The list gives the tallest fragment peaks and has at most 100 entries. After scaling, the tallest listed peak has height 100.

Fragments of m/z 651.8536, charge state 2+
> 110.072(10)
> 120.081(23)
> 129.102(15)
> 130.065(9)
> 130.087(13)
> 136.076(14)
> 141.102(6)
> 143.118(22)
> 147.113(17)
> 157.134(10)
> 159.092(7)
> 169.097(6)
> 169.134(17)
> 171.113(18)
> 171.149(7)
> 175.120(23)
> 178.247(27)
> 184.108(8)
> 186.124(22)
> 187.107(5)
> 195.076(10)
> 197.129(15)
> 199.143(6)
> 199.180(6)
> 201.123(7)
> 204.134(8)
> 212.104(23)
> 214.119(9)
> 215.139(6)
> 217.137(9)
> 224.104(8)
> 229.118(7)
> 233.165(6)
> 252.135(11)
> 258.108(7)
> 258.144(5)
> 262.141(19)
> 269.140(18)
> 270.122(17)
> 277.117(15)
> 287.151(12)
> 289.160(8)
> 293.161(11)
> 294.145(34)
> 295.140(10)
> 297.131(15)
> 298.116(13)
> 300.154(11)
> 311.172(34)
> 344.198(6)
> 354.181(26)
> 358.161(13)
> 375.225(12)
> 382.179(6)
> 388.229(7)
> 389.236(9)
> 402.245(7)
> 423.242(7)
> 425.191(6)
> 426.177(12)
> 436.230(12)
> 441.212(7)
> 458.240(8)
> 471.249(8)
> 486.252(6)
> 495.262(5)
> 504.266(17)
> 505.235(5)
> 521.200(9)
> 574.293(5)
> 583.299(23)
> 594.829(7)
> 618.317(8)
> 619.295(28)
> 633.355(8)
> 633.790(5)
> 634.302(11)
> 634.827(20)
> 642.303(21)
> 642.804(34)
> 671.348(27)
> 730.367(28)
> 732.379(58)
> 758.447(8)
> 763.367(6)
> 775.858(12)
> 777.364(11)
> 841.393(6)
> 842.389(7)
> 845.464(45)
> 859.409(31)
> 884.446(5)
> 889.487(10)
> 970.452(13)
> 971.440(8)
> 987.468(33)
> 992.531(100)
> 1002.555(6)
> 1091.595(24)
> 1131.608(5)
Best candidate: NPVFLLDEIDK 0.99
PTMs: none
Calculated monoisotopic mass: 1301.6867 Da
Mass error: +4.5 ppm
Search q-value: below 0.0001
Observed mass: 1301.693 Da
Order not fixed by the main ion series: none
Peak identities:
| m/z | ion |
|---|---|
| 147.113 | y1 |
| 262.141 | y2 |
| 375.225 | y3 |
| 504.266 | y4 |
| 619.295 | y5 |
| 732.379 | y6 |
| 845.464 | y7 |
| 992.531 | y8 |
| 1091.595 | y9 |
| 594.829 | y10²⁺ |
| 212.104 | b2 |
| 311.172 | b3 |
| 458.240 | b4 |
| 129.102 | y1-H2O |
| 130.087 | y1-NH3 |
| 486.252 | y4-H2O |
| 195.076 | b2-NH3 |
| 293.161 | b3-H2O |
| 294.145 | b3-NH3 |
| 441.212 | b4-NH3 |
| 184.108 | a2 |
| 344.198 | int PVF |
| 358.161 | int LDE |
| 471.249 | int LLDE |
| 120.081 | immonium F |
Likely also present: QWQEFFFNR (2+), giving y1 175.120, y2 289.160, y3 436.230, y4 583.299, y5 730.367, y6 859.409, y7 987.468

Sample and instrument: The biological source of the sample is Moorella thermoacetica ATCC 39073. Experimental condition: strain: ATCC 39073. The proteins were cleaved with trypsin. Fragmentation: HCD; instrument: Orbitrap Fusion Lumos.